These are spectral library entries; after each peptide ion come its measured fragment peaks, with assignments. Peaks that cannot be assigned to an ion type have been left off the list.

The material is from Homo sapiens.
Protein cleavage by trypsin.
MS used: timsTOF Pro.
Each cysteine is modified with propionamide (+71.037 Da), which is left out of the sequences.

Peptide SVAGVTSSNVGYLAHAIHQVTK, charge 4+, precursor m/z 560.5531
347.228 : 131 (y3)
457.275 : 94 (y4-H2O)
475.289 : 186 (y4)
497.272 : 212 (b6-H2O)
515.277 : 116 (b6)
612.348 : 192 (y5)
669.372 : 999 (y12++)
718.903 : 247 (y13++)
725.438 : 292 (y6)
775.932 : 121 (y14++)
785.379 : 103 (b9-H2O)
796.468 : 342 (y7)
819.440 : 245 (y15++)
862.958 : 256 (y16++)
863.457 : 320 (y16++ isotope)
913.477 : 402 (y17++)
933.525 : 235 (y8)
1004.562 : 246 (y9)
Confidence in the match: 0.99

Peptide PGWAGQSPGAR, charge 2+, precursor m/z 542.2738
341.163 : 137 (b3)
383.206 : 120 (y4-NH3)
400.228 : 79 (y4)
456.719 : 103 (y9-NH3++)
487.266 : 403 (y5)
615.318 : 142 (y6)
672.342 : 889 (y7)
726.357 : 69 (y8-NH3)
743.379 : 999 (y8)
929.458 : 219 (y9)
986.477 : 452 (y10)
Confidence in the match: 0.99

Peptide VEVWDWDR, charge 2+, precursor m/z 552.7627
229.117 : 27 (b2)
290.146 : 43 (y2)
302.115 : 66 (internal WD)
380.657 : 27 (y5-NH3++)
401.183 : 26 (internal VWD)
476.225 : 376 (y3)
574.225 : 65 (y4-NH3)
591.253 : 505 (y4)
760.304 : 55 (y5-NH3)
777.330 : 999 (y5)
815.372 : 27 (b6)
876.396 : 857 (y6)
1005.440 : 406 (y7)
Confidence in the match: 0.99